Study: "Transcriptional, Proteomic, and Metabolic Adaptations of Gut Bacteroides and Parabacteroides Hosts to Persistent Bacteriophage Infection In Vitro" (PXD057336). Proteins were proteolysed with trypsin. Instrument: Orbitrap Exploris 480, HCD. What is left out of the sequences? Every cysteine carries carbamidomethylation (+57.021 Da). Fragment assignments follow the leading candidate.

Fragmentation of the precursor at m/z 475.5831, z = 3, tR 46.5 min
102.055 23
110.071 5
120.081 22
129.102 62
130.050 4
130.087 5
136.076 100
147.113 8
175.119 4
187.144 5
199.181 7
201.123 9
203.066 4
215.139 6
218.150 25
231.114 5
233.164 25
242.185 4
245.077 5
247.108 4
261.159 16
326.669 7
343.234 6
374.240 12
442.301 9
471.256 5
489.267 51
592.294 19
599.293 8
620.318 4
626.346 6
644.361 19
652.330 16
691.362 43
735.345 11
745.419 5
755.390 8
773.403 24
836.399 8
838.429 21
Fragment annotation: 218.150 y2, 374.240 y4, 489.267 y5, 652.330 y6, 326.669 y6^2, 242.185 b2, 343.234 b3, 442.301 b4, 644.361 b6, 773.403 b7, 201.123 y2-NH3, 626.346 b6-H2O, 755.390 b7-H2O, 187.144 LT-CO internal, 203.066 SD internal, 215.139 LT internal, 245.077 DE internal, 102.055 imm(E), 136.076 imm(Y)
Candidate sequences:
* KLTVSDEYN[+0.9840]GVKA - high
Elemental formula: C62H101N15O23
Mass error: +5.6 ppm
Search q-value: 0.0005
Protein's organism: Bacteroides intestinalis
Stretches of unproven order: K1-L2, S5-D6, G10-V11, K12-A13